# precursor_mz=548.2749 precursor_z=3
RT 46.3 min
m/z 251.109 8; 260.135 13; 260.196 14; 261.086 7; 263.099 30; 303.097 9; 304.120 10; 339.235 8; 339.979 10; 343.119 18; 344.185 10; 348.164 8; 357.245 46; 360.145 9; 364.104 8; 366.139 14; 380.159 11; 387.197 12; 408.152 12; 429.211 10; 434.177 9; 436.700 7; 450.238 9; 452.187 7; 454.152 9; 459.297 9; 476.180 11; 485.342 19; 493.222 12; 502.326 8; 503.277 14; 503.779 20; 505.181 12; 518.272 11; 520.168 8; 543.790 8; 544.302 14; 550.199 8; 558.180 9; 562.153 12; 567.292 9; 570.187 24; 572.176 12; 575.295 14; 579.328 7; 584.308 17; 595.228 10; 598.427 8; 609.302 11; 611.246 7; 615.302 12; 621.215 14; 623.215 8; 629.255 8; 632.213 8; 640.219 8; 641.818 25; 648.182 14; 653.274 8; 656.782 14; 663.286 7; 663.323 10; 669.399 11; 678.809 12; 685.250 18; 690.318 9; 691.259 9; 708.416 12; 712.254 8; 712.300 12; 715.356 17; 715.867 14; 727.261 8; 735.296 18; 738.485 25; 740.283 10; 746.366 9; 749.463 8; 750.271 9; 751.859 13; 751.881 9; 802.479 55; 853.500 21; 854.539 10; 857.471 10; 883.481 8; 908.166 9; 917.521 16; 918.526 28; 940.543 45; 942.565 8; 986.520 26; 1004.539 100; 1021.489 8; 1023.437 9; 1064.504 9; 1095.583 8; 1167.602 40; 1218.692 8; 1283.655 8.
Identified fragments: 260.196 -> y2+, 357.245 -> y3+, 485.342 -> y4+, 598.427 -> y5+, 802.479 -> y7+, 917.521 -> y8+, 1004.539 -> y9+, 1167.602 -> y10+, 584.308 -> y10++, 641.818 -> y11++, 715.356 -> y12++, 339.235 -> y3-H2O+, 738.485 -> y7-CH4SO+, 940.543 -> y9-CH4SO+, 986.520 -> y9-H2O+, 575.295 -> y10-H2O++
Top hit: AAAFDYSDGM[Oxidation]IKPLK
Est. probability: 99%
Not ruled out: none found
Modifications: oxidation on M10
Calculated monoisotopic mass: 1641.8072 Da
Explained intensity: 34%
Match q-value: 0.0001

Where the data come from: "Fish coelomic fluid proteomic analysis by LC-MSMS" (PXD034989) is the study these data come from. Digestion: trypsin. Measurements were performed with timsTOF Pro as the instrument.